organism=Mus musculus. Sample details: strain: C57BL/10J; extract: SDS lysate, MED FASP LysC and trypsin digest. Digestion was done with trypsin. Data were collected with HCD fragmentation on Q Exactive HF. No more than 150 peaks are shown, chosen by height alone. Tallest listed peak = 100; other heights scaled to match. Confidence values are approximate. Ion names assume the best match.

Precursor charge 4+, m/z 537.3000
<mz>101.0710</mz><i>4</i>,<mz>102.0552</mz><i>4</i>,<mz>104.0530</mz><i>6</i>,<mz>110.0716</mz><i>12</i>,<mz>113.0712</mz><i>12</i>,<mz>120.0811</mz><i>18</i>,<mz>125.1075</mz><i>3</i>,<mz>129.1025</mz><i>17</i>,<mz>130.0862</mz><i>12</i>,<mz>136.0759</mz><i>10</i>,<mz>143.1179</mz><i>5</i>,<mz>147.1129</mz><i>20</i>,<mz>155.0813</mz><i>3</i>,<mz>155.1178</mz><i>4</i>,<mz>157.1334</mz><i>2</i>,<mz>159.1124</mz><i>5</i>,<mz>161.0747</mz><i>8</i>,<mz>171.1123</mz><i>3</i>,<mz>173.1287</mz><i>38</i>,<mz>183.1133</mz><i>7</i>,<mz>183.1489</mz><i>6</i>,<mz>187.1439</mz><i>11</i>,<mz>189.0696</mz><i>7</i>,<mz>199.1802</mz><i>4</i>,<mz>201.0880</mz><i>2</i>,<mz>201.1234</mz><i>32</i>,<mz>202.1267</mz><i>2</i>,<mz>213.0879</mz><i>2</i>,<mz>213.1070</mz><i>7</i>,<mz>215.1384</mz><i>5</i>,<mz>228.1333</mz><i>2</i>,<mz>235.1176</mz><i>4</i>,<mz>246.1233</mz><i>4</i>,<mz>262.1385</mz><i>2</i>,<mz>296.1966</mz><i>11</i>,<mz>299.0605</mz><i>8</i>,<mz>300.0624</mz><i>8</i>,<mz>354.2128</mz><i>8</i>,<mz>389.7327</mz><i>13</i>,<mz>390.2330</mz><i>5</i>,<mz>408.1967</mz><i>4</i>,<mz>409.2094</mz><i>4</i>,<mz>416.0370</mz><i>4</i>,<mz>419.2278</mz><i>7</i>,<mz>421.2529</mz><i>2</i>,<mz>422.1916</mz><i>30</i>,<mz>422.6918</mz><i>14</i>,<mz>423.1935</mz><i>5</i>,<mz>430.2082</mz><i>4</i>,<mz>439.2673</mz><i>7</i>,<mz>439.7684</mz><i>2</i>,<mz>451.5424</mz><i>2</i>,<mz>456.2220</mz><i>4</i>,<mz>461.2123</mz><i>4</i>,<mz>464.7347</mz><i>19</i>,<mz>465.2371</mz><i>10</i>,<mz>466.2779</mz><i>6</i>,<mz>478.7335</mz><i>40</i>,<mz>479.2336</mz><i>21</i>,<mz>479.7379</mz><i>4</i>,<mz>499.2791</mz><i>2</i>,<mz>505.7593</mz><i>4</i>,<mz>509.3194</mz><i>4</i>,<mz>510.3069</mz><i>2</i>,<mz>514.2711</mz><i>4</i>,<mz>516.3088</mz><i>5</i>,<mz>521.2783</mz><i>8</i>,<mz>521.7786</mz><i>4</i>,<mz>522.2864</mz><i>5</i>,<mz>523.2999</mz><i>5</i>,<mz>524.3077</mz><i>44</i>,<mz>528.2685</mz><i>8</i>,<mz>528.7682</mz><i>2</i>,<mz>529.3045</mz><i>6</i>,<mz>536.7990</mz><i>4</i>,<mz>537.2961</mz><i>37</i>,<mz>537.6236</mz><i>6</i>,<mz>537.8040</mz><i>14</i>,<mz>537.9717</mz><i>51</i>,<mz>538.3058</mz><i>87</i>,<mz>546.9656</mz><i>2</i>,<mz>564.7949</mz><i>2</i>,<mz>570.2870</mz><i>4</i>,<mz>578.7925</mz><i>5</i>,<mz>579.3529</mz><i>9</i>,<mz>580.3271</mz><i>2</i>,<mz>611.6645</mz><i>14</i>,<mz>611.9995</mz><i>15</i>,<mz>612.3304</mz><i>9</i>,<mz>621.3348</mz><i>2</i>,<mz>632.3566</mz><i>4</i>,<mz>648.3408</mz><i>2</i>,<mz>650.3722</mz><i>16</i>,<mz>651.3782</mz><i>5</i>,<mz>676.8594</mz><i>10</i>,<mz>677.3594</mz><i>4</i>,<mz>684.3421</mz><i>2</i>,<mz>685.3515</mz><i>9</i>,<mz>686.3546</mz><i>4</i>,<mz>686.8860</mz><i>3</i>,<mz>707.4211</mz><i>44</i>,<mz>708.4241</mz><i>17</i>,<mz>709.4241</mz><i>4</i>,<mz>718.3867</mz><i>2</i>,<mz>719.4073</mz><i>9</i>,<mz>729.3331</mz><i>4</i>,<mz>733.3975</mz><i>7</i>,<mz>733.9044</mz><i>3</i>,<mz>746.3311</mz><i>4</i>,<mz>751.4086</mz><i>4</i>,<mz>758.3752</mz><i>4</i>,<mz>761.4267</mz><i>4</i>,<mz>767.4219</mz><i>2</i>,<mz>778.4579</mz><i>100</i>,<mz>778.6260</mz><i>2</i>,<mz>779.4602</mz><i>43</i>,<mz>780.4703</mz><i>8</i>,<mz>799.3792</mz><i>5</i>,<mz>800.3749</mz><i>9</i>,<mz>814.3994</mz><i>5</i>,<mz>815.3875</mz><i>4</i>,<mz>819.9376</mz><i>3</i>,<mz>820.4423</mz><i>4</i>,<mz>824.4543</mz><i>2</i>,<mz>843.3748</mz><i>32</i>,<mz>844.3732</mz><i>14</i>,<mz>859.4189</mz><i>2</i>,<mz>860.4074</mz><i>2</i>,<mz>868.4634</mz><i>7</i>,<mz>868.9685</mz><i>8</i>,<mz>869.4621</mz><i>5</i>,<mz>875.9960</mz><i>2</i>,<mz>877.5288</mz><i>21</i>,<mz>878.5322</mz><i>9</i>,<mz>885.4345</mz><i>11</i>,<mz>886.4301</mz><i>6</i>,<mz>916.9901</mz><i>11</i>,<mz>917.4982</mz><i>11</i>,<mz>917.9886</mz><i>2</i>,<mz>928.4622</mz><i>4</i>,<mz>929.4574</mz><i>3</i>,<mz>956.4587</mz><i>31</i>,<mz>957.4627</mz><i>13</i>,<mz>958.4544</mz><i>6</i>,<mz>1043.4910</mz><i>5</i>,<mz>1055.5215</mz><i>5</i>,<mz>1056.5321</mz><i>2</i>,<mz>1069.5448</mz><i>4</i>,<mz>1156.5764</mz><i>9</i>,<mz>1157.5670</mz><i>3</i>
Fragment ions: 102.0552 imm(E), 110.0716 imm(H), 129.1025 y1-H2O+, 130.0862 y1-NH3+, 136.0759 imm(Y), 143.1179 internal-VA-CO, 147.1129 y1+, 155.0813 internal-GP, 171.1123 internal-VA, 173.1287 a2+, 183.1133 b2-H2O+, 201.1234 b2+, 202.1267 b2+ isotope, 228.1333 internal-NL, 235.1176 internal-PH, 296.1966 b3-H2O+, 354.2128 y6++, 389.7327 y7++, 390.2330 y7++ isotope, 439.2673 y8++, 439.7684 y8++ isotope, 461.2123 internal-PPHE, 466.2779 y3+, 537.2961 p++++, 546.9656 y16+++, 578.7925 b12++, 611.6645 y18+++, 611.9995 y18+++ isotope, 612.3304 y18+++ 2nd isotope, 686.8860 y14++, 707.4211 y6+, 708.4241 y6+ isotope, 709.4241 y6+ 2nd isotope, 751.4086 y15++, 761.4267 y7-NH3+, 778.4579 y7+, 779.4602 y7+ isotope, 780.4703 y7+ 2nd isotope, 819.9376 y16++, 820.4423 y16++ isotope, 868.4634 y17++, 868.9685 y17++ isotope, 877.5288 y8+, 878.5322 y8+ isotope, 916.9901 y18++, 917.4982 y18++ isotope, 1156.5764 b12+
Top hit: LSLPPHEGPGGNLVAGALYRK (99%)
Theoretical neutral mass: 2145.1695 Da
Mass error: +0.7 ppm
Cleavages seen: 12 of 20
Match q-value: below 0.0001
Neutral mass: 2145.171 Da
Order not shown by the fragments: L1-S2, G8-N12, G16-L18, Y19-R20